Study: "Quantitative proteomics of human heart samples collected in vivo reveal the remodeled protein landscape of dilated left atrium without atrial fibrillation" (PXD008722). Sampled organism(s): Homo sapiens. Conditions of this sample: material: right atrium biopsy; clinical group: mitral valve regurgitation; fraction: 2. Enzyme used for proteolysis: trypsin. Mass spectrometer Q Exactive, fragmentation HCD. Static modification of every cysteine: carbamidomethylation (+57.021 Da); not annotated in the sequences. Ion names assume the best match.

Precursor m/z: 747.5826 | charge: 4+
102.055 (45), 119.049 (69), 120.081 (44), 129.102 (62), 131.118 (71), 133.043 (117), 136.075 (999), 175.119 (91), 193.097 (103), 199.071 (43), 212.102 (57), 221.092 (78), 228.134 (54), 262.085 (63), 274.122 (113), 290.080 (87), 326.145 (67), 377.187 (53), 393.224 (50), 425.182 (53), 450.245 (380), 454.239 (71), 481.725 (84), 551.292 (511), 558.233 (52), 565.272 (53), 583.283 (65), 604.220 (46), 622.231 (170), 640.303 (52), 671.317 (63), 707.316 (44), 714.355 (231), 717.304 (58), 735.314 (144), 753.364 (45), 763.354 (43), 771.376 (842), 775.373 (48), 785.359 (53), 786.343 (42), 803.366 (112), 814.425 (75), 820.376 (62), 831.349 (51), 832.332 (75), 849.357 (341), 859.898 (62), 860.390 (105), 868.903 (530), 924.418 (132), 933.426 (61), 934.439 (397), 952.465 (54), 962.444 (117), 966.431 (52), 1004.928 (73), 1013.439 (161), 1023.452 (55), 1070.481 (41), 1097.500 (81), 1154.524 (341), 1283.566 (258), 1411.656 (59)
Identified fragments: 102.055 [Imm-E] | 120.081 [Imm-F] | 133.043 [Imm-C(cam)] | 136.075 [Imm-Y] | 175.119 [y(1)] | 193.097 [internal-GY-CO] | 212.102 [internal-PN] | 221.092 [internal-GY] | 228.134 [internal-LN] | 262.085 [internal-CE-CO] | 274.122 [b(2)] | 290.080 [internal-CE] | 326.145 [internal-PNN] | 377.187 [y(7)-H2O²⁺] | 393.224 [y(3)] | 450.245 [y(4)] | 454.239 [internal-PNNK] | 551.292 [y(5)] | 558.233 [b(6)-CH4SO] | 583.283 [internal-PNNKE] | 604.220 [b(6)-H2O] | 622.231 [b(6)] | 640.303 [internal-PNNKEG] | 671.317 [b(7)-CH4SO] | 707.316 [a(7)] | 714.355 [y(6)] | 717.304 [b(7)-H2O] | 735.314 [b(7)] | 753.364 [y(7)-H2O] | 763.354 [y(13)²⁺] | 771.376 [y(7)] | 785.359 [b(8)-CH4SO] | 820.376 [y(14)²⁺] | 831.349 [b(8)-H2O] | 832.332 [b(8)-NH3] | 849.357 [b(8)] | 859.898 [y(15)-H2O²⁺] | 860.390 [y(15)-NH3²⁺] | 868.903 [y(15)²⁺] | 924.418 [y(16)-H2O²⁺] | 933.426 [y(16)²⁺] | 934.439 [y(8)] | 962.444 [b(9)] | 1004.928 [y(17)-NH3²⁺] | 1013.439 [y(17)²⁺] | 1097.500 [y(9)] | 1154.524 [y(10)] | 1283.566 [y(11)] | 1411.656 [y(12)]
First choice: LCM(+15.99)GSGLNLCEPNNKEGYYGYTGAFR (confidence 99%)
Modifications: oxidation on M3; Matched intensity: 90%; Bonds covered: 20 of 25; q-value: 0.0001; Protein: Serotransferrin (TF, P02787); Location: 516-541; Neutral mass: 2986.301 Da